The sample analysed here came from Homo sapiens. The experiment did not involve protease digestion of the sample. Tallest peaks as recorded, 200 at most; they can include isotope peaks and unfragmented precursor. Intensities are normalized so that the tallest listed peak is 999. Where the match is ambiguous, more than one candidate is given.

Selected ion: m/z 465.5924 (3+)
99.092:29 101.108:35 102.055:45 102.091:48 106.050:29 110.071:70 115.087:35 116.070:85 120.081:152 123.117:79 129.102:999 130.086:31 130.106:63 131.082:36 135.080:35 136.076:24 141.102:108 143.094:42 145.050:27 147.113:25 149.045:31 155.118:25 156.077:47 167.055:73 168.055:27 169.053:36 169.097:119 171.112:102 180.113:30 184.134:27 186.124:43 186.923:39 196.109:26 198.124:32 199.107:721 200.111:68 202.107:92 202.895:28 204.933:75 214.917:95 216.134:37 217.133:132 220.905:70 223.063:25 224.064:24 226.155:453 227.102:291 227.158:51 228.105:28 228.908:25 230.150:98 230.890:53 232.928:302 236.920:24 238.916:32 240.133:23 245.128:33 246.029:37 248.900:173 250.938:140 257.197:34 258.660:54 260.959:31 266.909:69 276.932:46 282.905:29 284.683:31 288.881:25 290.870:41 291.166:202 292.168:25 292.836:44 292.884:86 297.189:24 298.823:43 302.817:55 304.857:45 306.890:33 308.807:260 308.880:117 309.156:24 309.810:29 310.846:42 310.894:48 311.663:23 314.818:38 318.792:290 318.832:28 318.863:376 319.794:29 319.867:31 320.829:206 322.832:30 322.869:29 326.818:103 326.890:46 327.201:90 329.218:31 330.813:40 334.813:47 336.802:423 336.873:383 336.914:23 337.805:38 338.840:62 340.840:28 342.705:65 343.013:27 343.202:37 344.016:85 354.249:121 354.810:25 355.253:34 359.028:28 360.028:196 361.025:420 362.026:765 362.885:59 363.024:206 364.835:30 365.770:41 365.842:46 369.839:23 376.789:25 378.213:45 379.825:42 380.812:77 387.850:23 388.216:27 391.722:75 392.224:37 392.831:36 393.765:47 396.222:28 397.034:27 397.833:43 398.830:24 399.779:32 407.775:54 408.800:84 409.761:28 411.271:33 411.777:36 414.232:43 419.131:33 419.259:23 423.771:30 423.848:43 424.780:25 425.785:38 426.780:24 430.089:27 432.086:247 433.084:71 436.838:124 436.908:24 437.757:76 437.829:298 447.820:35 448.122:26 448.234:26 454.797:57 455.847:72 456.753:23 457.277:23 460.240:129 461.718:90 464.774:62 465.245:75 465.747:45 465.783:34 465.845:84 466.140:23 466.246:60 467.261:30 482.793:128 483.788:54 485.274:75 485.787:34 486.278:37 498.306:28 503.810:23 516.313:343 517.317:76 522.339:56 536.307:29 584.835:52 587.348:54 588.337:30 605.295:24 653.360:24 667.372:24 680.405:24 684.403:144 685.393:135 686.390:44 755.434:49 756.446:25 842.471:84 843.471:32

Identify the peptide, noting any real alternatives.
PEPTKSAPAPKKGS (secure, 99%)

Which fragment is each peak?
101.11,immonium K
102.06,immonium E
106.05,y(1)
199.11,a(2)
200.11,a(2) iso1
227.10,b(2)
228.11,b(2) iso1
258.66,y(5) 2+
291.17,y(3)
292.17,y(3) iso1
311.66,b(6)-H2O 2+
342.71,y(7) 2+
419.26,y(4)
485.79,y(10) 2+
498.31,y(5)-H2O
516.31,y(5)
517.32,y(5) iso1
536.31,y(11) 2+
584.84,y(12) 2+
587.35,y(6)
667.37,y(7)-NH3
684.40,y(7)
755.43,y(8)
842.47,y(9)
843.47,y(9) iso1